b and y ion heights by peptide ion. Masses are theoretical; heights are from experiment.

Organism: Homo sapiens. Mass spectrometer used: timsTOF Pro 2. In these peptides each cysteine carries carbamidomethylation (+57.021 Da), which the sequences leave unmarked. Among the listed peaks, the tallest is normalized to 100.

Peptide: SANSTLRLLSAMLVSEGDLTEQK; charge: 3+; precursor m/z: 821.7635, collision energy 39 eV
275.171 <58%> <y2>
367.190 <40%> <y6^2>
404.214 <85%> <y3>
460.222 <37%> <y8^2>
503.738 <100%> <y9^2>
505.262 <36%> <y4>
553.272 <5%> <y10^2>
557.814 <66%> <b11^2>
574.283 <42%> <b6>
609.814 <34%> <y11^2>
618.346 <58%> <y5>
623.335 <76%> <b12^2>
675.334 <15%> <y12^2>
679.877 <38%> <b13^2>
729.411 <51%> <b14^2>
730.384 <31%> <b7>
733.373 <35%> <y6>
790.394 <39%> <y7>
843.468 <22%> <b8>
867.453 <51%> <y16^2>
919.437 <46%> <y8>
923.472 <7%> <b18^2>
945.504 <26%> <y17^2>
956.552 <19%> <b9>
1002.046 <70%> <y18^2>
1006.469 <91%> <y9>
1030.538 <38%> <b20^2>
1043.584 <14%> <b10>
1096.086 <33%> <y20^2>
1105.537 <72%> <y10>
1114.621 <42%> <b11>
1188.626 <16%> <y22^2>
1218.621 <40%> <y11>
1245.662 <21%> <b12>
1358.746 <67%> <b13>

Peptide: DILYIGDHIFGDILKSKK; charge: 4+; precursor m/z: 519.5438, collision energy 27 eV
520.774 <46%> <b9^2>
716.503 <45%> <y6>
729.409 <63%> <y13^2>
785.951 <79%> <y14^2>
831.530 <51%> <y7>
867.483 <100%> <y15^2>
1035.620 <49%> <y9>
1148.704 <45%> <y10>

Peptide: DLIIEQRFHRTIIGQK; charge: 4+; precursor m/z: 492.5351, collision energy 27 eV
275.171 <100%> <y2>
558.361 <60%> <y5>
584.329 <49%> <b5>
628.373 <60%> <y10^2>
659.409 <83%> <y6>
692.402 <93%> <y11^2>
712.388 <54%> <b6>
756.923 <51%> <y12^2>
813.465 <40%> <y13^2>
815.510 <54%> <y7>
952.569 <76%> <y8>

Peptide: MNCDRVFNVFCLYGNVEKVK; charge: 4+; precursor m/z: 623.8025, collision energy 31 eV
246.091 <22%> <b2>
246.181 <37%> <y2>
339.128 <26%> <b5^2>
374.276 <71%> <y3>
387.229 <37%> <y7^2>
388.663 <20%> <b6^2>
406.121 <14%> <b3>
462.197 <18%> <b7^2>
468.761 <22%> <y8^2>
503.319 <66%> <y4>
519.218 <75%> <b8^2>
521.148 <9%> <b4>
525.303 <33%> <y9^2>
568.752 <96%> <b9^2>
602.387 <68%> <y5>
605.318 <67%> <y10^2>
642.287 <29%> <b10^2>
677.249 <16%> <b5>
678.853 <37%> <y11^2>
716.430 <52%> <y6>
722.302 <44%> <b11^2>
728.387 <20%> <y12^2>
773.452 <47%> <y7>
776.318 <21%> <b6>
778.844 <19%> <b12^2>
785.408 <21%> <y13^2>
888.886 <16%> <b14^2>
923.386 <20%> <b7>
936.515 <100%> <y8>
986.527 <23%> <y16^2>
1037.429 <33%> <b8>
1049.599 <57%> <y9>
1136.498 <28%> <b9>
1209.630 <22%> <y10>
1283.566 <8%> <b10>
1356.698 <16%> <y11>
1443.597 <9%> <b11>

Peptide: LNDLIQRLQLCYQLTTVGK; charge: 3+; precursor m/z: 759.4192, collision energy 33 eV
228.134 <61%> <b2>
343.161 <49%> <b3>
404.250 <57%> <y4>
456.245 <38%> <b4>
505.298 <33%> <y5>
535.271 <79%> <y9^2>
547.819 <76%> <b9^2>
569.329 <100%> <b5>
591.813 <59%> <y10^2>
604.362 <74%> <b10^2>
618.382 <78%> <y6>
684.377 <51%> <b11^2>
712.384 <62%> <y12^2>
746.441 <64%> <y7>
790.435 <96%> <y13^2>
829.938 <75%> <b13^2>
853.489 <55%> <b7>
854.464 <67%> <y14^2>
909.504 <56%> <y8>
911.006 <72%> <y15^2>
966.573 <38%> <b8>
967.548 <73%> <y16^2>
987.527 <44%> <b16^2>
1025.062 <57%> <y17^2>
1069.535 <53%> <y9>
1082.083 <64%> <y18^2>
1094.632 <36%> <b9>
1182.619 <42%> <y10>
1207.716 <29%> <b10>
1310.677 <20%> <y11>
1367.746 <57%> <b11>

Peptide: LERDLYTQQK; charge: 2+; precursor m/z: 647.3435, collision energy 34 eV
275.171 <75%> <y2>
403.230 <100%> <y3>
504.278 <85%> <y4>
514.262 <45%> <b4>
627.346 <67%> <b5>
667.341 <88%> <y5>
780.425 <65%> <y6>
790.409 <75%> <b6>
891.457 <99%> <b7>
1019.516 <68%> <b8>
1147.574 <63%> <b9>
1180.596 <40%> <y9>

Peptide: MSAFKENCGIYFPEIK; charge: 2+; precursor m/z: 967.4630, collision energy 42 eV
437.185 <30%> <b4>
486.292 <14%> <y4>
633.361 <56%> <y5>
694.323 <58%> <b6>
796.424 <22%> <y6>
808.366 <100%> <b7>
909.508 <35%> <y7>
966.529 <40%> <y8>
968.396 <19%> <b8>
1126.560 <69%> <y9>
1138.502 <32%> <b10>
1301.565 <27%> <b11>
1369.646 <29%> <y11>
1448.634 <29%> <b12>
1497.741 <29%> <y12>

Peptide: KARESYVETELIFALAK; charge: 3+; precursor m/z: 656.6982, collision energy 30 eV
331.715 <26%> <y6^2>
368.193 <36%> <b6^2>
388.257 <38%> <y7^2>
402.271 <100%> <y4>
417.727 <43%> <b7^2>
482.248 <38%> <b8^2>
485.283 <24%> <b4>
503.303 <26%> <y9^2>
532.772 <45%> <b9^2>
549.340 <47%> <y5>
597.293 <30%> <b10^2>
617.358 <19%> <y11^2>
653.836 <23%> <b11^2>
662.424 <33%> <y6>
710.378 <32%> <b12^2>
735.378 <33%> <b6>
775.508 <32%> <y7>
783.912 <33%> <b13^2>
819.430 <34%> <b14^2>
834.447 <20%> <b7>
884.978 <3%> <y15^2>
904.550 <19%> <y8>
911.491 <23%> <b16^2>
920.496 <19%> <y16^2>
963.489 <41%> <b8>
1005.598 <40%> <y9>
1064.537 <10%> <b9>
1134.641 <22%> <y10>
1193.580 <14%> <b10>
1306.664 <14%> <b11>

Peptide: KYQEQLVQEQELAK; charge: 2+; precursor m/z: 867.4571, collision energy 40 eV
420.224 <73%> <b3>
460.277 <77%> <y4>
549.267 <43%> <b4>
588.335 <62%> <y5>
677.325 <57%> <b5>
717.378 <73%> <y6>
790.409 <51%> <b6>
845.436 <63%> <y7>
889.478 <73%> <b7>
944.505 <61%> <y8>
1017.536 <60%> <b8>
1057.589 <47%> <y9>
1185.647 <58%> <y10>
1274.638 <57%> <b10>
1314.690 <85%> <y11>
1516.764 <51%> <b12>
1605.812 <100%> <y13>

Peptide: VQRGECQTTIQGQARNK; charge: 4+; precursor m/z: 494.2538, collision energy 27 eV
401.220 <59%> <y7^2>
417.257 <42%> <y3>
429.698 <88%> <b7^2>
441.257 <41%> <b4>
457.762 <53%> <y8^2>
480.222 <6%> <b8^2>
488.294 <37%> <y4>
508.286 <50%> <y9^2>
530.746 <46%> <b9^2>
558.810 <100%> <y10^2>
570.299 <32%> <b5>
616.353 <41%> <y5>
622.839 <54%> <y11^2>
673.374 <33%> <y6>
702.854 <43%> <y12^2>
801.433 <14%> <y7>
858.389 <11%> <b7>
914.517 <36%> <y8>
959.436 <31%> <b8>
1060.484 <18%> <b9>